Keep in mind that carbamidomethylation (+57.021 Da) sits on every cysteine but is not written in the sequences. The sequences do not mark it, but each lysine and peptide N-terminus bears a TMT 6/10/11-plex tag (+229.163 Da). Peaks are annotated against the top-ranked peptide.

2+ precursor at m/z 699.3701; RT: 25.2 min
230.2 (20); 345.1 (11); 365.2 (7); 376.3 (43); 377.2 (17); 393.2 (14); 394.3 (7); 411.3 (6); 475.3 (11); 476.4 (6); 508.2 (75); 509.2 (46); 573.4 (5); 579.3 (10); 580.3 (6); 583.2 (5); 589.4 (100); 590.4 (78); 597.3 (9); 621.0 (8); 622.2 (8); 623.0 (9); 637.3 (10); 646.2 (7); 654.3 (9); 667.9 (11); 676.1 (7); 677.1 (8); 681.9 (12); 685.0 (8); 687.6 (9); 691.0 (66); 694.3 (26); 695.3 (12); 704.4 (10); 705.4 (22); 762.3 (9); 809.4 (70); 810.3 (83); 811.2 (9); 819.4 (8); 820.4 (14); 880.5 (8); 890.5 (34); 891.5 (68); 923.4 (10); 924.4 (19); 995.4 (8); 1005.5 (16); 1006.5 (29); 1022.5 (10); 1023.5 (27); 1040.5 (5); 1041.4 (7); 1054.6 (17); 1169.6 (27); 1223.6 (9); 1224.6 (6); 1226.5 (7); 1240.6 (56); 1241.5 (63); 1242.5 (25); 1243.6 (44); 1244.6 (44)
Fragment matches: 376.3: y1 +K | 475.3: y2 +V | 589.4: y3 +N | 704.4: y4 +D | 819.4: y5 +D | 890.5: y6 +A | 393.2: b1 +Y | 508.2: b2 +D | 579.3: b3 +A | 694.3: b4 +D | 809.4: b5 +D | 923.4: b6 +N | 1022.5: b7 +V | 365.2: a1 | 1005.5: y7 or b7-NH3 | 695.3: b4 M+1
Interpretation: YDADDNVK
Conf.: 99%
Mods: only the fixed ones | Formula: C55[13C]8H98N12[15N]2O21 | Theoretical neutral mass: 1396.7240 Da | Precursor mass error: +1.2 ppm | Cleavages seen: 7 of 7 | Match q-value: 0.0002 | Precursor neutral mass: 1396.726 Da | Order not fixed by the main ion series: none

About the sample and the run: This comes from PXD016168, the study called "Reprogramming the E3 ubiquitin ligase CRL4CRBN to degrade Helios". The specimen is from Homo sapiens. Experimental condition: run type: fraction series; strain: Jurkat; material: cells; health: T-cell acute lymphoblastic leukemia cell line; time: 4 hours; tmt channels: vehicle (DMSO) x3, ALV1 1 µM, ALV2 1 µM; fraction: 4. Protease: trypsin. Spectra from Orbitrap Fusion Lumos, fragmentation method CID. Low-resolution MS/MS; allow 0.5 m/z on fragment masses.